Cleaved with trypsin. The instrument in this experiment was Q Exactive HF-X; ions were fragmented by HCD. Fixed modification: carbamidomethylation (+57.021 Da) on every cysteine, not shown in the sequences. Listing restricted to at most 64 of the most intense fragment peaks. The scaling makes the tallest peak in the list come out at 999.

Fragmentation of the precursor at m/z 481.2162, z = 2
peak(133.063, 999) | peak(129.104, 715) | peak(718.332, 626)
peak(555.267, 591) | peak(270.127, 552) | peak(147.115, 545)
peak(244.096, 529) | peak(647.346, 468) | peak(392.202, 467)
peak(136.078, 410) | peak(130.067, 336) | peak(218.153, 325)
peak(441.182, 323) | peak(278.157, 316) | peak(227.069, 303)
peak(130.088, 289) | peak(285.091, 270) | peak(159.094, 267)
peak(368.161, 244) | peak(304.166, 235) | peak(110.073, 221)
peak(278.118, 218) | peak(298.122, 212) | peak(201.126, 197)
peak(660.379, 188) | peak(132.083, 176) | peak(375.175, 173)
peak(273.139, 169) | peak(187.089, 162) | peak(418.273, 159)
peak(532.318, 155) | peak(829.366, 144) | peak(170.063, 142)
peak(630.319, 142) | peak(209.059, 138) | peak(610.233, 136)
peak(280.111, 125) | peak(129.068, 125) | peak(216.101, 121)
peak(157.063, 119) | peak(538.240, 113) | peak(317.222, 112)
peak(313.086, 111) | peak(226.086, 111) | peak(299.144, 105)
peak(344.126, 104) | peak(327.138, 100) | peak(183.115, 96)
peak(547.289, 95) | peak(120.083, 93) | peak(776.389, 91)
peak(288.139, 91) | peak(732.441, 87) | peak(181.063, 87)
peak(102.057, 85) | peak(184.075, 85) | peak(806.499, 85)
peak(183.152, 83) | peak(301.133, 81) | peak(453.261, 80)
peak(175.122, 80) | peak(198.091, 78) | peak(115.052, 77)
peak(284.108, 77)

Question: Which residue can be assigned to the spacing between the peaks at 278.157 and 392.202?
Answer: gap=114.045; residue=asparagine (N); residue mass=114.043

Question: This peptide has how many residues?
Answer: Its length is 7 residues.

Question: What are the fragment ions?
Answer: [(129.104, "y1-H2O"), (718.332, "y5"), (555.267, "y4"), (147.115, "y1"), (244.096, "b2"), (392.202, "y3"), (136.078, "Y immonium"), (441.182, "int. YYN"), (278.157, "y2"), (227.069, "b2-NH3"), (130.088, "y1-NH3"), (375.175, "y3-NH3"), (829.366, "y6-NH3"), (216.101, "a2"), (538.240, "y4-NH3"), (226.086, "b2-H2O")]

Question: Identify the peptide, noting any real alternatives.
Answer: {"DQYYNMK": "99%"}